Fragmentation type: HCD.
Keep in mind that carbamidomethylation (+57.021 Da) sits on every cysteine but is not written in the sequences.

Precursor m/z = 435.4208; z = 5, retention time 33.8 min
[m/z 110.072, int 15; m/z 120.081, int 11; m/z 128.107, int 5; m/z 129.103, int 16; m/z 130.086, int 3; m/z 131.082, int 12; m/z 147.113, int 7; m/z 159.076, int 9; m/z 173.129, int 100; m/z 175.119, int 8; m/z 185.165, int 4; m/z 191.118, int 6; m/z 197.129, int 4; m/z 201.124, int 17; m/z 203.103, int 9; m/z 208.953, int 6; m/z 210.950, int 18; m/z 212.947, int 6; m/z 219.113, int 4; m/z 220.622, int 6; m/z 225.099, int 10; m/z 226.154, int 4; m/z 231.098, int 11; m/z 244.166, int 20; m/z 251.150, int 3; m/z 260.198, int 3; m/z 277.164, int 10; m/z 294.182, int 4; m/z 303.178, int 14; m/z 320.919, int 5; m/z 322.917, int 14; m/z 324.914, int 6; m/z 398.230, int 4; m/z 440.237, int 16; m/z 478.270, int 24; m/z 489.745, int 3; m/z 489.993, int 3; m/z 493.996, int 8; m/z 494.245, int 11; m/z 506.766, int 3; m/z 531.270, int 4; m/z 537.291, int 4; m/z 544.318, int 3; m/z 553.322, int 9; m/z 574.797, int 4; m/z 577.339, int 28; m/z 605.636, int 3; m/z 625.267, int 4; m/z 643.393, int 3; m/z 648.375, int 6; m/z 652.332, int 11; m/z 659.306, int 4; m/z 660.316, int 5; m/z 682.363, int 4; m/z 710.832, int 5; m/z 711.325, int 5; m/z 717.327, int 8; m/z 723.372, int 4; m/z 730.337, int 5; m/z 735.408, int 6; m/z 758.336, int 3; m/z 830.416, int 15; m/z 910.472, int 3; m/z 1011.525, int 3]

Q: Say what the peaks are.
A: imm(H) = 110.072 | a2 = 173.129 | y1 = 175.119 | b2 = 201.124 | y3^2 = 220.622 | y4^2 = 277.164 | y2 = 303.178 | y6^2 = 398.230 | y3 = 440.237 | y4 = 553.322 | y9^2 = 574.797 | y15^3 = 605.636 | y5 = 682.363 | y7 = 910.472 | y8 = 1011.525

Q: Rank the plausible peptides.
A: SLSASHNQLSHTDLELHQR
Match confidence: 99%

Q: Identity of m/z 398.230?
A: Assignment for m/z 398.230: y6^2, i.e. the last 6 residues (LELHQR), charge 2+.

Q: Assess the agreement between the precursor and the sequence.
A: The theoretical value, m/z 435.4207, yields a relative error of +0.2 ppm.

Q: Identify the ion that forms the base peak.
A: The peak at m/z 173.129 is a2: the first 2 residues (SL), charge 1+, minus CO.

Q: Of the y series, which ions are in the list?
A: y1, y2, y3, y4, y5, y6, y7, y8, y9 and y15.